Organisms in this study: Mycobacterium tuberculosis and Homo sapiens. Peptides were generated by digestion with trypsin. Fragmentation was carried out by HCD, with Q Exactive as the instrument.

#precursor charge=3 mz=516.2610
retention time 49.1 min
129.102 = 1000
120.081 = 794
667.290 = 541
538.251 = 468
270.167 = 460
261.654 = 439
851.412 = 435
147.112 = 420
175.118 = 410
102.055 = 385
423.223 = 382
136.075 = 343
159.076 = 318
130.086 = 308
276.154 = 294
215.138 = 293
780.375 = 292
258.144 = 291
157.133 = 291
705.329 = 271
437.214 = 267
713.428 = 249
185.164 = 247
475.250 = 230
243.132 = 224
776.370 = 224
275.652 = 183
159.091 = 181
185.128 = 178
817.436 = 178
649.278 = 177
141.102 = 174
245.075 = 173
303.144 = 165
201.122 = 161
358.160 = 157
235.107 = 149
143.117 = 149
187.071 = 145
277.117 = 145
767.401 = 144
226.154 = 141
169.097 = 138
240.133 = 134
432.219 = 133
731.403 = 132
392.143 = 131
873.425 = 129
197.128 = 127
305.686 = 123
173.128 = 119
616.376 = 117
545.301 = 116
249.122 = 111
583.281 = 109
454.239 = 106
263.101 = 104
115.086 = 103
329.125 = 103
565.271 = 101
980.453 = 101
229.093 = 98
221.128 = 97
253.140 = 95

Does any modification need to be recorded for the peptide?
No, nothing to report.

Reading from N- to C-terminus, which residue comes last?
That is lysine (K).

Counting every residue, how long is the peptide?
13 residues in total.

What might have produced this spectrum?
1. PKNNLEALEDFEK | high, 99%

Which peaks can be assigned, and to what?
y1+ = 147.112; y2+ = 276.154; y3+ = 423.223; y4+ = 538.251; y5+ = 667.290; y6+ = 780.375; y7+ = 851.412; y8+ = 980.453; b2+ = 226.154; b4+ = 454.239; b7+ = 767.401; y1-H2O+ = 129.102; y1-NH3+ = 130.086; y2-H2O+ = 258.144; y5-H2O+ = 649.278; b4-NH3+ = 437.214; b5-NH3++ = 275.652; int. LED = 358.160; int. EDF = 392.143; E immonium = 102.055; F immonium = 120.081

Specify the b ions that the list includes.
b2, b4 and b7.

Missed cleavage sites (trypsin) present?
1: after K2.

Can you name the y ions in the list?
y1, y2, y3, y4, y5, y6, y7 and y8.

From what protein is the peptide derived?
Lipocalin-1 (LCN1, P31025, Homo sapiens), residues 138 to 150.